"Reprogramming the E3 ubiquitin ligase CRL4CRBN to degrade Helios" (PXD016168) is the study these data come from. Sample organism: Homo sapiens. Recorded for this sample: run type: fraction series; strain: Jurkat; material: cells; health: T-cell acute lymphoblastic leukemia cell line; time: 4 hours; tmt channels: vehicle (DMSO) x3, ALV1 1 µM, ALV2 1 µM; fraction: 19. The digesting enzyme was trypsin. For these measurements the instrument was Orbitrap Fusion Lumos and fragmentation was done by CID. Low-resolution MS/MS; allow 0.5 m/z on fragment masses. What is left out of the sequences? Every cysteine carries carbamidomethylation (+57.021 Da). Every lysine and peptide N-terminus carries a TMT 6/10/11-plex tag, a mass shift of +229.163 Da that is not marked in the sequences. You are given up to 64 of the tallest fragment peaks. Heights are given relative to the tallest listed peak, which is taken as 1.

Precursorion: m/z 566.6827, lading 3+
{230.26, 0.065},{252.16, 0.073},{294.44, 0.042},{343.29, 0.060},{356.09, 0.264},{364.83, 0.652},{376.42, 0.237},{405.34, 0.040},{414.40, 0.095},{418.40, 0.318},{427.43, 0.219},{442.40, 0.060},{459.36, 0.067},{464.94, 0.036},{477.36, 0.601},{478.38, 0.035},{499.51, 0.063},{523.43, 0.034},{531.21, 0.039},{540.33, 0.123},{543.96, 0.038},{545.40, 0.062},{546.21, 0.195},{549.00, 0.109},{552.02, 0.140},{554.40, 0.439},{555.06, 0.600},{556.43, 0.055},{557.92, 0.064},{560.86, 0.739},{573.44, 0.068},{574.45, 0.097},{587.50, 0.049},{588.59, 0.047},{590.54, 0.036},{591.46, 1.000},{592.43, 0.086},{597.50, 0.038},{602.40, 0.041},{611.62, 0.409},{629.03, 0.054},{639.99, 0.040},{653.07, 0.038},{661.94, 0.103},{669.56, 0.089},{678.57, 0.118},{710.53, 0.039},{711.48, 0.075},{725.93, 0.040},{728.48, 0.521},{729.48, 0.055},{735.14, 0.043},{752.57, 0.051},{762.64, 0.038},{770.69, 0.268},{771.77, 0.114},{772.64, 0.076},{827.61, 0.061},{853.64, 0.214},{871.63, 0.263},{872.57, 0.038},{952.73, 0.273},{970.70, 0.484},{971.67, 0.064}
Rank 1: IVLGGTTVHNTK (confidence 0.99)
Monoisotopic mass: 1697.0241 Da; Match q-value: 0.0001; Source protein: Vacuolar protein sorting-associated protein 45 (VPS45, Q9NRW7); Protein's organism: Homo sapiens; Measured neutral mass: 1697.026 Da; Stretches of unproven order: L3-G4
Peak assignments:
- 343.29: b1
- 364.83: y4²⁺
- 376.42: y1
- 414.40: a2 or y5²⁺
- 427.43: b7-H2O²⁺
- 442.40: b2
- 459.36: y2-H2O
- 464.94: y6²⁺
- 477.36: y2
- 478.38: y2 iso1
- 543.96: y8²⁺
- 554.40: b9²⁺
- 560.86: p-H2O³⁺
- 573.44: y3-H2O
- 574.45: y3-NH3
- 591.46: y3
- 592.43: y3 iso1
- 611.62: b10²⁺
- 629.03: y10²⁺
- 661.94: b11²⁺
- 669.56: b5
- 678.57: y11²⁺
- 710.53: y4-H2O
- 711.48: y4-NH3
- 728.48: y4
- 729.48: y4 iso1
- 752.57: b6-H2O
- 770.69: b6
- 771.77: b6 iso1
- 827.61: y5
- 853.64: b7-H2O
- 871.63: b7
- 872.57: b7 iso1
- 952.73: b8-H2O
- 970.70: b8
- 971.67: b8 iso1